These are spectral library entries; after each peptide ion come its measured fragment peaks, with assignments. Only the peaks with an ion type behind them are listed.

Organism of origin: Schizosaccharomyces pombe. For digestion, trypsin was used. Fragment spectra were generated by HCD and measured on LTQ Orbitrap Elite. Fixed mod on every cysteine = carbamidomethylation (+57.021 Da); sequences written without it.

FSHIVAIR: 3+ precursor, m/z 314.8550
    m/z 120.081 (I=100) [F immonium]
    m/z 175.119 (I=10) [y1]
    m/z 186.587 (I=2) [b3++]
    m/z 197.103 (I=5) [int SH-CO]
    m/z 207.089 (I=2) [int SH-H2O]
    m/z 223.156 (I=3) [int HI-CO]
    m/z 225.098 (I=45) [int SH]
    m/z 243.130 (I=2) [b4++]
    m/z 251.150 (I=3) [int HI]
    m/z 271.177 (I=3) [y2-NH3]
    m/z 288.202 (I=11) [y2]
    m/z 338.181 (I=11) [int SHI]
    m/z 354.156 (I=8) [b3-H2O]
    m/z 354.730 (I=15) [y6++]
    m/z 359.240 (I=52) [y3]
    m/z 372.166 (I=24) [b3]
    m/z 389.237 (I=2) [y7-H2O++]
    m/z 398.245 (I=69) [y7++]
    m/z 437.249 (I=2) [int SHIV]
    m/z 457.254 (I=3) [a4]
    m/z 458.308 (I=35) [y4]
    m/z 485.250 (I=8) [b4]
    m/z 571.393 (I=41) [y5]
    m/z 584.320 (I=2) [b5]
Estimated probability: 99%

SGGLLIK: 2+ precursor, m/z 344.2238
    m/z 129.102 (I=8) [y1-H2O]
    m/z 130.086 (I=10) [y1-NH3]
    m/z 143.118 (I=4) [int GL-CO]
    m/z 145.061 (I=41) [b2]
    m/z 147.113 (I=30) [y1]
    m/z 171.112 (I=2) [int GL]
    m/z 184.072 (I=3) [b3-H2O]
    m/z 199.181 (I=3) [int LL-CO]
    m/z 202.082 (I=10) [b3]
    m/z 227.175 (I=3) [int LL]
    m/z 228.135 (I=7) [int GGL]
    m/z 242.186 (I=2) [y2-H2O]
    m/z 243.686 (I=2) [y4++]
    m/z 260.197 (I=25) [y2]
    m/z 272.196 (I=2) [y5++]
    m/z 284.197 (I=16) [int GLL]
    m/z 287.171 (I=8) [a4]
    m/z 297.155 (I=3) [b4-H2O]
    m/z 300.708 (I=2) [y6++]
    m/z 315.166 (I=12) [b4]
    m/z 335.218 (I=8) [p-H2O++]
    m/z 341.218 (I=16) [int GGLL]
    m/z 373.281 (I=21) [y3]
    m/z 397.281 (I=3) [int GLLI]
    m/z 400.255 (I=6) [a5]
    m/z 410.239 (I=3) [b5-H2O]
    m/z 428.250 (I=9) [b5]
    m/z 486.365 (I=10) [y4]
    m/z 543.386 (I=67) [y5]
    m/z 600.408 (I=100) [y6]
Estimated probability: 99%

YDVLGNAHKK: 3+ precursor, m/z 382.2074
    m/z 129.102 (I=3) [y1-H2O]
    m/z 130.086 (I=2) [y1-NH3]
    m/z 136.076 (I=100) [Y immonium]
    m/z 147.113 (I=4) [y1]
    m/z 171.113 (I=1) [int LG]
    m/z 185.165 (I=13) [int VL-CO]
    m/z 187.108 (I=28) [int DV-CO]
    m/z 213.160 (I=4) [int VL]
    m/z 215.103 (I=16) [int DV]
    m/z 242.155 (I=1) [y4++]
    m/z 251.103 (I=17) [a2]
    m/z 266.161 (I=2) [int HK]
    m/z 275.207 (I=4) [y2]
    m/z 279.097 (I=20) [b2]
    m/z 299.178 (I=2) [y5++]
    m/z 319.174 (I=1) [y6-NH3++]
    m/z 327.687 (I=14) [y6++]
    m/z 375.718 (I=3) [y7-NH3++]
    m/z 376.535 (I=2) [p-NH3+++]
    m/z 378.166 (I=3) [b3]
    m/z 380.167 (I=2) [int GNAH]
    m/z 384.229 (I=40) [y7++]
    m/z 412.267 (I=4) [y3]
    m/z 425.255 (I=2) [y8-NH3++]
    m/z 433.763 (I=25) [y8++]
    m/z 482.272 (I=5) [y9-H2O++]
    m/z 491.277 (I=37) [y9++]
    m/z 597.345 (I=4) [y5]
    m/z 637.343 (I=3) [y6-NH3]
    m/z 654.368 (I=39) [y6]
    m/z 750.425 (I=2) [y7-NH3]
    m/z 767.451 (I=25) [y7]
Estimated probability: 99%

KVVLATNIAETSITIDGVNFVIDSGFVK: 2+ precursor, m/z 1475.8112
    m/z 440.322 (I=10) [b4]
    m/z 450.270 (I=8) [y4]
    m/z 511.360 (I=9) [b5]
    m/z 537.303 (I=25) [y5]
    m/z 612.403 (I=9) [b6]
    m/z 652.326 (I=13) [y6]
    m/z 726.450 (I=12) [b7]
    m/z 765.408 (I=16) [y7]
    m/z 839.535 (I=37) [b8]
    m/z 910.567 (I=23) [b9]
    m/z 1039.617 (I=23) [b10]
    m/z 1125.599 (I=15) [y10]
    m/z 1140.663 (I=21) [b11]
    m/z 1141.641 (I=13) [b22-NH3++]
    m/z 1209.687 (I=7) [b12-H2O]
    m/z 1227.676 (I=10) [b12]
    m/z 1281.677 (I=34) [y12]
    m/z 1340.783 (I=26) [b13]
    m/z 1396.699 (I=26) [y13]
    m/z 1403.241 (I=7) [y27-NH3++]
    m/z 1467.304 (I=100) [p-NH3++]
    m/z 1554.906 (I=18) [b15]
    m/z 1610.845 (I=33) [y15]
    m/z 1669.941 (I=25) [b16]
    m/z 1825.991 (I=11) [b18]
    m/z 1826.987 (I=14) [b18 isotope]
    m/z 1911.988 (I=20) [y18]
Estimated probability: 99%

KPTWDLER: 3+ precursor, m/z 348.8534
    m/z 158.093 (I=4) [y1-NH3]
    m/z 159.091 (I=27) [W immonium]
    m/z 175.119 (I=33) [y1]
    m/z 199.109 (I=7) [int PT]
    m/z 209.127 (I=25) [y3++]
    m/z 226.155 (I=48) [b2]
    m/z 248.632 (I=4) [b4-NH3++]
    m/z 257.143 (I=12) [b4++]
    m/z 260.140 (I=9) [int TW-CO]
    m/z 286.150 (I=15) [y2-H2O]
    m/z 287.133 (I=4) [y2-NH3]
    m/z 288.134 (I=8) [int TW]
    m/z 304.161 (I=98) [y2]
    m/z 314.659 (I=8) [b5++]
    m/z 327.203 (I=17) [b3]
    m/z 351.168 (I=7) [y5-NH3++]
    m/z 385.188 (I=5) [int PTW]
    m/z 403.158 (I=3) [int TWD]
    m/z 417.245 (I=100) [y3]
    m/z 496.252 (I=3) [b4-NH3]
    m/z 500.216 (I=9) [int PTWD]
    m/z 513.281 (I=16) [b4]
    m/z 514.262 (I=23) [y4-H2O]
    m/z 532.271 (I=82) [y4]
    m/z 610.300 (I=6) [b5-H2O]
    m/z 611.284 (I=6) [b5-NH3]
    m/z 628.308 (I=71) [b5]
Estimated probability: 99%

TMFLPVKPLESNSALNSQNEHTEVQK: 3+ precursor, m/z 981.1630
    m/z 147.112 (I=15) [y1]
    m/z 205.100 (I=21) [a2]
    m/z 233.095 (I=35) [b2]
    m/z 258.146 (I=9) [y2-NH3]
    m/z 275.170 (I=16) [y2]
    m/z 325.223 (I=22) [int PVK]
    m/z 374.240 (I=15) [y3]
    m/z 380.163 (I=97) [b3]
    m/z 465.252 (I=12) [a4]
    m/z 493.247 (I=37) [b4]
    m/z 503.286 (I=8) [y4]
    m/z 600.283 (I=7) [y10++]
    m/z 600.788 (I=7) [y10++ isotope]
    m/z 604.331 (I=14) [y5]
    m/z 657.307 (I=21) [y11++]
    m/z 689.372 (I=8) [b6]
    m/z 713.858 (I=21) [y12++]
    m/z 722.877 (I=7) [b13++]
    m/z 723.380 (I=10) [y6-H2O]
    m/z 741.389 (I=15) [y6]
    m/z 749.387 (I=16) [b14-H2O++]
    m/z 758.394 (I=7) [b14++]
    m/z 792.887 (I=9) [y14++]
    m/z 854.782 (I=12) [y23+++]
    m/z 870.431 (I=7) [y7]
    m/z 903.801 (I=10) [y24+++]
    m/z 904.131 (I=23) [y24+++ isotope]
    m/z 915.482 (I=7) [b17++]
    m/z 915.981 (I=10) [b17++ isotope]
    m/z 975.168 (I=32) [p-H2O+++]
    m/z 975.492 (I=100) [p-NH3+++]
    m/z 984.468 (I=13) [y8]
    m/z 1054.499 (I=7) [y19-NH3++]
    m/z 1063.014 (I=38) [y19++]
    m/z 1112.533 (I=7) [y9]
    m/z 1127.055 (I=7) [y20++]
    m/z 1127.556 (I=13) [y20++ isotope]
    m/z 1169.558 (I=8) [b21++]
    m/z 1199.559 (I=18) [y10]
    m/z 1216.614 (I=13) [y22-NH3++]
    m/z 1225.119 (I=87) [y22++]
    m/z 1281.661 (I=7) [y23++]
    m/z 1284.644 (I=9) [b23++]
    m/z 1313.608 (I=29) [y11]
    m/z 1334.164 (I=19) [b24++]
    m/z 1355.203 (I=8) [y24++]
    m/z 1355.696 (I=15) [y24++ isotope]
    m/z 1398.177 (I=15) [b25++]
    m/z 1426.697 (I=14) [y12]
    m/z 1515.791 (I=8) [b14]
    m/z 1628.886 (I=11) [b15]
Estimated probability: 99%